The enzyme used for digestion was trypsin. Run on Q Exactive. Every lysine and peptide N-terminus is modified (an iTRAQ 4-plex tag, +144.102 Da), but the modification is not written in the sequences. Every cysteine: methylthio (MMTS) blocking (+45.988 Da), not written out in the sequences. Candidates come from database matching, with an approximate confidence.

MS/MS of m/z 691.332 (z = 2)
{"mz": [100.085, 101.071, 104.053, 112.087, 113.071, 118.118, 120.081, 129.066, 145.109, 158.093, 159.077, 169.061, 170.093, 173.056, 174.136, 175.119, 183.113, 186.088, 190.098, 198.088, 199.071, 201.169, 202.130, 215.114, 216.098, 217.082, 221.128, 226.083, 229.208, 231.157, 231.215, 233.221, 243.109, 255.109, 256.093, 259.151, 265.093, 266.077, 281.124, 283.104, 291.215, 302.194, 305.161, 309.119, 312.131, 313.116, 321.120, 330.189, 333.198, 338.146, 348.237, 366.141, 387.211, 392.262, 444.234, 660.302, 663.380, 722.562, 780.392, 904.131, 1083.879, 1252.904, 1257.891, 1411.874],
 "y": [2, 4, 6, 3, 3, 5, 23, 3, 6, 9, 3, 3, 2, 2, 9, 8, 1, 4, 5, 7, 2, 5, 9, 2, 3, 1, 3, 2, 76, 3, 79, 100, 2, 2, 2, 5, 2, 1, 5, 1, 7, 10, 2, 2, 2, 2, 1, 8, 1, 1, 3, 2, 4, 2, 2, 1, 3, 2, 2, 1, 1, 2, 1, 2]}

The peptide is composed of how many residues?
Number of residues: 14.

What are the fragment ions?
175.119 y1 +R
202.130 b1 +G
259.151 b2 +G
330.189 b3 +A
387.211 b4 +G
444.234 b5 +G
660.302 b7 +TD
158.093 y1-17
305.161 y2-17
174.136 a1
231.157 a2
302.194 a3
101.071 imm(Q)
112.087 imm(R-17)
120.081 imm(F)
145.109 tag ion

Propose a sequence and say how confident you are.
{"GGAGGTDGQGGTFR": 0.99}